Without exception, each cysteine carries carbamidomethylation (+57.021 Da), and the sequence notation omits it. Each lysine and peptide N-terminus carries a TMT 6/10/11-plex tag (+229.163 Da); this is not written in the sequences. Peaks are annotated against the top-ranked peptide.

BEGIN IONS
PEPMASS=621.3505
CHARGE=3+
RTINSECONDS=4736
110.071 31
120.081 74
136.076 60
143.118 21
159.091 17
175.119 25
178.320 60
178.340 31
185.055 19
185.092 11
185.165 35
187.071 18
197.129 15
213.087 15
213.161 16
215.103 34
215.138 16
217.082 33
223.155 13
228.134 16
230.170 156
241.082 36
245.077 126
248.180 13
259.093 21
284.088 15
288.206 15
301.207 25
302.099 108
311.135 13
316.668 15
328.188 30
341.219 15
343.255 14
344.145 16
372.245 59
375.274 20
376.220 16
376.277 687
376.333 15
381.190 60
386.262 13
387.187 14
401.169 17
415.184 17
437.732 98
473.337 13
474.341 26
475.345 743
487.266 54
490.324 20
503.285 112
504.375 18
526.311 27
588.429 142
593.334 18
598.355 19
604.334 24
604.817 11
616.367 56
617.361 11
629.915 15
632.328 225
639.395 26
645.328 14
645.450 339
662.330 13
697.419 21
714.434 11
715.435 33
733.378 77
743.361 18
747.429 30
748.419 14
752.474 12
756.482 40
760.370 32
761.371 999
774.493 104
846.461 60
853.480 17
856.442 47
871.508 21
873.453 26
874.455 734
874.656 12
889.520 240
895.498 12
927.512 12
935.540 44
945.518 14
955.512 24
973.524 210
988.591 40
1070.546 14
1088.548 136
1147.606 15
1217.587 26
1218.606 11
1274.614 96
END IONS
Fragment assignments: {"y1 +K": 376.277, "y2 +V": 475.345, "y3 +L": 588.429, "y4 +G": 645.450, "y5 +E": 774.493, "y6 +D": 889.520, "y7 +V": 988.591, "b1 +A": 301.207, "b2 +A": 372.245, "b3 +M": 503.285, "b4 +E": 632.328, "b5 +E": 761.371, "b6 +L": 874.455, "b7 +V": 973.524, "b8 +D": 1088.548, "b9 +E": 1217.587, "b10 +G": 1274.614, "y5-H2O": 756.482, "y6-H2O": 871.508, "b5-H2O": 743.361, "b6-H2O": 856.442, "b7-H2O": 955.512, "b8-H2O": 1070.546, "a4": 604.334, "a5": 733.378, "a6": 846.461, "internal-LV-CO": 185.165, "internal-EG": 187.071, "internal-LV": 213.161, "internal-VD": 215.103, "internal-DE-CO": 217.082, "internal-EE-H2O": 241.082, "internal-DE": 245.077, "internal-EE": 259.093, "internal-DEG-H2O": 284.088, "internal-DEG": 302.099, "internal-LVD": 328.188, "internal-VDE": 344.145, "internal-VDEG": 401.169, "internal-DEGL": 415.184, "whole tag": 230.170}
Best match: AAMEELVDEGLVK
ID confidence: confident, 99%
Modifications: only the fixed ones
Formula: C76[13C]8H142N16[15N]2O26S
Calculated monoisotopic mass: 1861.0272 Da
Intensity explained: 81%
Bonds covered: 12 of 12
Protein match: Aldo-keto reductase family 1 member B1 (AKR1B1, P15121)
Position in protein: 143-155
Termini: one end was not made by the enzyme
Stretches of unproven order: none

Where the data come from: Sample: Homo sapiens. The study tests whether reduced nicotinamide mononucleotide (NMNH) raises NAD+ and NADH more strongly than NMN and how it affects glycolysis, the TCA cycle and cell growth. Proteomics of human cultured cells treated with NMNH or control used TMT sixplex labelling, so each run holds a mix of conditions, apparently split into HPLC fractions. Sample conditions: material: cultured cells. The digest was prepared with trypsin. Recorded with HCD fragmentation (instrument: Orbitrap Fusion Lumos).